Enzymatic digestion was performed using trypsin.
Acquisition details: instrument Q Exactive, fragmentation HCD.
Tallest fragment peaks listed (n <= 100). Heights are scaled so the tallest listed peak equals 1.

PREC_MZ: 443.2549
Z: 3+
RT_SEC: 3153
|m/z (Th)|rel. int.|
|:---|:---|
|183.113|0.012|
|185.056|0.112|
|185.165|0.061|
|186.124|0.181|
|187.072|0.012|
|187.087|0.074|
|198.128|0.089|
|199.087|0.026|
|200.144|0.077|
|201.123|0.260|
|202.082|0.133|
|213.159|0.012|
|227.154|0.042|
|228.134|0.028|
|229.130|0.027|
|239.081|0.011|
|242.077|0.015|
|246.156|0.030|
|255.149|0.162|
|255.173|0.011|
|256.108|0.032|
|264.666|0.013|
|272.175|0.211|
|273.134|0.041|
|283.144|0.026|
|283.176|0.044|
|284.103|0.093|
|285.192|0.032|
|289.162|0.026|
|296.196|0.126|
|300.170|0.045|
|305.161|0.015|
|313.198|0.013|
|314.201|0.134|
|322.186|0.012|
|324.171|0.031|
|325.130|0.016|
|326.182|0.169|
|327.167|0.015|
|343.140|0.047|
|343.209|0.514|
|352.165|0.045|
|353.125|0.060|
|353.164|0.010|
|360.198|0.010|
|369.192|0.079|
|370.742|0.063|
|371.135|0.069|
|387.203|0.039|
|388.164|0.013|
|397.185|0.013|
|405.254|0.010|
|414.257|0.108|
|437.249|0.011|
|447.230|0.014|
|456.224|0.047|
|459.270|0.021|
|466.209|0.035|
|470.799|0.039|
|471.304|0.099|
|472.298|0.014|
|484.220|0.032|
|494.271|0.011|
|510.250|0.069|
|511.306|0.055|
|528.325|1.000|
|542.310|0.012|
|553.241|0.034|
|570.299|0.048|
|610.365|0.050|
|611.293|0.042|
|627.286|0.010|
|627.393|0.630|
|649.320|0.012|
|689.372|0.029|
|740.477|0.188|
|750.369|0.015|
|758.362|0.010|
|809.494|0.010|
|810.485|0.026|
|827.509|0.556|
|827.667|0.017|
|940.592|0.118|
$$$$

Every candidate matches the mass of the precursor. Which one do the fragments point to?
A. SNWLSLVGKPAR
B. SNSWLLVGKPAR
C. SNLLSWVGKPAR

A (SNWLSLVGKPAR).

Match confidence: secure, 99%
Peak identities:
ion	m/z
y5	528.325
y6	627.393
y8	827.509
y3	343.209
internal LS	201.123
internal WL-CO	272.175
y7	740.477
internal GK	186.124
y3-NH3	326.182
y6 2+	314.201
b2	202.082
y9	940.592
b2-NH3	185.056
y8 2+	414.257
y4	471.304
internal WLS-H2O	369.192
b3-NH3	371.135
y7 2+	370.742
internal LV-CO	185.165
y6-NH3	610.365
internal WL	300.170
internal GKP	283.176
internal WLS	387.203
y9 2+	470.799
internal VGK	285.192
b4-NH3	484.220
y2	246.156
y2-NH3	229.130
y8-NH3	810.485
b3	388.164
y5 2+	264.666
internal LV	213.159
internal LS-H2O	183.113
precursor-H2O 3+	437.249
y8-H2O	809.494
y8-H2O 2+	405.254